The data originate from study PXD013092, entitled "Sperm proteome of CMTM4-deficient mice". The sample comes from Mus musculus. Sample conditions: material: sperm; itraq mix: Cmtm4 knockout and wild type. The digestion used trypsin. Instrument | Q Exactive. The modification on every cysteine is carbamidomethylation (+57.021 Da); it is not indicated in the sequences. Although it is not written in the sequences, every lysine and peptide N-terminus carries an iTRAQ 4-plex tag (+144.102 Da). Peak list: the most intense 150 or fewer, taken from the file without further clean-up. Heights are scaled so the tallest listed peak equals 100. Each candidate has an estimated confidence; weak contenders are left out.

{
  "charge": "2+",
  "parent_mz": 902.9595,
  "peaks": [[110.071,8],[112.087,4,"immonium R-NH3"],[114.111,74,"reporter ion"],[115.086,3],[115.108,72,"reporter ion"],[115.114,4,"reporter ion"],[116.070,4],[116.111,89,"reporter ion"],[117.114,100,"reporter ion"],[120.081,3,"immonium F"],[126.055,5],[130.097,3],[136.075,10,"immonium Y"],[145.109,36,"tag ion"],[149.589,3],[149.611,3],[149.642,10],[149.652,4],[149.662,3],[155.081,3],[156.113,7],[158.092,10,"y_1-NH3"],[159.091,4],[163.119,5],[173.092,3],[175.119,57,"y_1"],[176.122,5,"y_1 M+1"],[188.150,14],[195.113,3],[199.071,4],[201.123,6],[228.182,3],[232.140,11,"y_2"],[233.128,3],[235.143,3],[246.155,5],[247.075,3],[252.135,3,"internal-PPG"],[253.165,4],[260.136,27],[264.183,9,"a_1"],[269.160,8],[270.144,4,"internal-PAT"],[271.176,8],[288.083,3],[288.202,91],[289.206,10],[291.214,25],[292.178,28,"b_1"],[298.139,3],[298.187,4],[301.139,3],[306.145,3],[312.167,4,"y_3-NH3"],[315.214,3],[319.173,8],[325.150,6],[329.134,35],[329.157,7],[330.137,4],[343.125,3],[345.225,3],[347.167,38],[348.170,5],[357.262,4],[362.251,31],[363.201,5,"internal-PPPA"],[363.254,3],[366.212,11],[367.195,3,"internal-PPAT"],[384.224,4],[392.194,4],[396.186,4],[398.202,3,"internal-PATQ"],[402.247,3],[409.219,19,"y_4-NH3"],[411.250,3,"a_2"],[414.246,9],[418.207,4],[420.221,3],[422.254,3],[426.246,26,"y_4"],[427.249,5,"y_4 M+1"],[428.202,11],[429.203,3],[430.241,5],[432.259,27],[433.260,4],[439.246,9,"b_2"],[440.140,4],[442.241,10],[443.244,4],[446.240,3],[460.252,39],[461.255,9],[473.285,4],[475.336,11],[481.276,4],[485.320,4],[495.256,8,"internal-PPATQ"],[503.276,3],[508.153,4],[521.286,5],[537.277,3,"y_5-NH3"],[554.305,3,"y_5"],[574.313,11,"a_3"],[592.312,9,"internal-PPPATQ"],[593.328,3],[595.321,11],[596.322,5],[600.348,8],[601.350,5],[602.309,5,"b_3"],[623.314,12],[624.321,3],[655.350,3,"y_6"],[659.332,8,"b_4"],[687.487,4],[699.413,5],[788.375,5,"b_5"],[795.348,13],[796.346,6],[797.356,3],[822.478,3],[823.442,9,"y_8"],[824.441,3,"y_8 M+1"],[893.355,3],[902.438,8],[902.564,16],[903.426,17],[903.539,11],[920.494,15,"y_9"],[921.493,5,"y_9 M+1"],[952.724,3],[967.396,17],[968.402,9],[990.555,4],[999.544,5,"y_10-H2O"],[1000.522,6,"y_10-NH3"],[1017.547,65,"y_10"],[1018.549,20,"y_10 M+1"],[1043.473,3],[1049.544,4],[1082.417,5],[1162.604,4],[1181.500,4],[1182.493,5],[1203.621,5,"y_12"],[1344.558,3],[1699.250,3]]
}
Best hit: FFYGEPPPATQPPGR
Confidence: near certain
Mods: only the fixed ones; Formula: C83[13C]3H121N20[15N]O22; Mass error: -1.2 ppm; Intensity explained: 48%; Bond coverage: 12 of 14; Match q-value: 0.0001; Precursor neutral mass: 1803.904 Da